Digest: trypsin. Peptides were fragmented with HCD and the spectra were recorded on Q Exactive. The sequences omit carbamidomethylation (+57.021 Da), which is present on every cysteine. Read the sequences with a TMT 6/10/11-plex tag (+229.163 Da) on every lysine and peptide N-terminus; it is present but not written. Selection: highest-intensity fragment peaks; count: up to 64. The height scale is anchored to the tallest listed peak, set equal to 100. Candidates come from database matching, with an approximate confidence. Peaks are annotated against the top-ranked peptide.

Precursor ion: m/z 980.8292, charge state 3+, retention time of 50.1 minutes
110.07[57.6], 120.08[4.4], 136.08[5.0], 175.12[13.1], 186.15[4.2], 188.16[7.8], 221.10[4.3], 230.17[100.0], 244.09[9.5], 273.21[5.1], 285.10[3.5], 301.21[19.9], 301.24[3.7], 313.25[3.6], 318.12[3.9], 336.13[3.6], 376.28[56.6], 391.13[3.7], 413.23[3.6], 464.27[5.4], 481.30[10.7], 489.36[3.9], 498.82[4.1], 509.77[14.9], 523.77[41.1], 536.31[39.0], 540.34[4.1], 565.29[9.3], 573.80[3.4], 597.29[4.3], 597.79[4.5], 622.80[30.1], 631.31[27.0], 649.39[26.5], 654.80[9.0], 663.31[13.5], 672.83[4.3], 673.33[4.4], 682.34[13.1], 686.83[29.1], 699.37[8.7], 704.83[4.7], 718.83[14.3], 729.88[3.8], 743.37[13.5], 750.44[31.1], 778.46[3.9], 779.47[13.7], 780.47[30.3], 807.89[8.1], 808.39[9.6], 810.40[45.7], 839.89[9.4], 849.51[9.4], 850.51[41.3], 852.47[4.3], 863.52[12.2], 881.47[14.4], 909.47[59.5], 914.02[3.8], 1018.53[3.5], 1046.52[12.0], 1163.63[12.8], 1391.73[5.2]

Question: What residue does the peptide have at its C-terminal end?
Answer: Lysine, symbol K.

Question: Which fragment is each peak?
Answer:
cleaved tag: 230.17
b5: 909.47
imm(H): 110.07
y1: 376.28
b4: 810.40
b6++: 523.77
y2: 536.31
y4: 750.44
y3: 649.39
b1: 301.21
a5: 881.47
b9++: 718.83
b3: 682.34
y8: 1163.63
y5: 863.52
b6: 1046.52
int. DQ: 244.09
b11++: 839.89
b8++: 654.80
b2: 464.27
y10: 1391.73
a1: 273.21
imm(Y): 136.08
b7++ isotope: 597.79
b7++: 597.29
int. M[+15.9949]DQ: 391.13
int. HM[+15.9949]: 285.10
a6: 1018.53
y8-NH3++: 573.80

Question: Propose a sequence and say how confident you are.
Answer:
  AYW[+31.9898]QVHM[+15.9949]DQLEVGNELTLCK: 0.90

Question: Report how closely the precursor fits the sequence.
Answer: With a calculated m/z of 980.8260, the error comes to +3.2 ppm.

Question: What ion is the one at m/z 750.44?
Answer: For m/z 750.44, the assignment is y4: the last 4 residues (TLCK), charge 1+.

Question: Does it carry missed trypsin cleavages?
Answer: No site was missed.